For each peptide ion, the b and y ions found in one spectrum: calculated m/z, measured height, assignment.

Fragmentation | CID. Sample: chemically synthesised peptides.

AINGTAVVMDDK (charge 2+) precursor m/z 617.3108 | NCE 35
185.128 9 (b(2)+);
262.140 14 (y(2)+);
299.171 10 (b(3)+);
356.193 4 (b(4)+);
377.167 22 (y(3)+);
439.718 6 (y(8)++);
457.241 13 (b(5)+);
468.229 4 (y(9)++);
508.207 55 (y(4)+);
525.250 59 (y(10)++);
528.278 15 (b(6)+);
581.792 6 (y(11)++);
607.276 49 (y(5)+);
627.346 10 (b(7)+);
706.344 49 (y(6)+);
726.414 28 (b(8)+);
777.381 48 (y(7)+);
857.455 16 (b(9)+);
878.429 19 (y(8)+);
935.450 44 (y(9)+);
972.482 14 (b(10)+);
1049.493 100 (y(10)+);
1087.509 6 (b(11)+)

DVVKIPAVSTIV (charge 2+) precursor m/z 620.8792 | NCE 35
231.170 2 (y(2)+);
326.705 4 (b(6)++);
411.758 15 (b(8)++);
419.250 13 (y(4)+);
505.798 11 (b(10)++);
513.832 2 (y(10)++);
555.350 11 (b(5)+);
562.340 100 (b(11)++);
563.366 2 (y(11)++);
686.408 11 (y(7)+);
799.492 2 (y(8)+);
822.508 28 (b(8)+);
909.540 2 (b(9)+);
1010.588 11 (b(10)+)

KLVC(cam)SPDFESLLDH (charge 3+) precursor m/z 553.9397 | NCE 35
156.077 1 (y(1)+);
242.186 3 (b(2)+);
249.140 3 (y(4)++);
271.104 12 (y(2)+);
292.656 8 (y(5)++);
294.662 1 (b(5)++);
341.255 15 (b(3)+);
343.189 1 (b(6)++);
357.177 4 (y(6)++);
384.188 61 (y(3)+);
400.702 6 (b(7)++);
430.711 25 (y(7)++);
474.236 25 (b(8)++);
488.225 3 (y(8)++);
497.272 31 (y(4)+);
501.285 19 (b(4)+);
536.751 21 (y(9)++);
538.758 67 (b(9)++);
580.267 20 (y(10)++);
582.274 24 (b(10)++);
584.304 100 (y(5)+);
588.317 20 (b(5)+);
638.816 28 (b(11)++);
660.282 12 (y(11)++);
695.358 32 (b(12)++);
709.816 5 (y(12)++);
713.346 25 (y(6)+);
752.871 4 (b(13)++);
766.359 3 (y(13)++);
800.397 35 (b(7)+);
860.415 7 (y(7)+);
947.466 11 (b(8)+);
975.442 1 (y(8)+);
1076.508 5 (b(9)+);
1163.540 2 (b(10)+)

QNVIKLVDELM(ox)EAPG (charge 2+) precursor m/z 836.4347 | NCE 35
244.129 2 (y(3)+);
342.177 4 (b(3)+);
373.172 3 (y(4)+);
455.261 10 (b(4)+);
520.207 6 (y(5)+);
576.835 2 (b(10)++);
583.356 4 (b(5)+);
609.308 2 (y(11)++);
633.291 6 (y(6)+);
650.352 5 (b(11)++);
696.440 6 (b(6)+);
715.384 29 (y(13)++);
750.392 100 (b(13)++);
762.334 6 (y(7)+);
772.405 5 (y(14)++);
795.509 28 (b(7)+);
798.919 36 (b(14)++);
877.361 5 (y(8)+);
910.536 7 (b(8)+);
976.429 3 (y(9)+);
1039.578 7 (b(9)+);
1089.513 3 (y(10)+);
1152.662 12 (b(10)+);
1217.608 4 (y(11)+);
1299.698 6 (b(11)+);
1330.692 2 (y(12)+);
1428.740 6 (b(12)+);
1429.761 6 (y(13)+);
1499.777 65 (b(13)+)

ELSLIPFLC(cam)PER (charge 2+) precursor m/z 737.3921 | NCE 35
401.214 2 (y(3)+);
443.250 9 (b(4)+);
459.729 2 (y(7)++);
556.334 23 (b(5)+);
561.245 5 (y(4)+);
616.329 1 (y(10)++);
674.329 1 (y(5)+);
913.539 2 (b(8)+);
918.450 100 (y(7)+);
1031.534 6 (y(8)+);
1073.570 2 (b(9)+)

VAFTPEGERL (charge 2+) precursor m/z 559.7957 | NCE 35
171.113 5 (b(2)+);
288.203 4 (y(2)+);
318.181 8 (b(3)+);
350.685 22 (y(6)++);
401.209 20 (y(7)++);
419.229 38 (b(4)+);
474.267 4 (y(4)+);
474.743 35 (y(8)++);
494.248 17 (b(9)++);
510.261 3 (y(9)++);
516.282 1 (b(5)+);
603.310 2 (y(5)+);
645.324 2 (b(6)+);
700.362 100 (y(6)+);
801.410 25 (y(7)+);
831.388 2 (b(8)+);
948.479 24 (y(8)+);
1019.516 2 (y(9)+)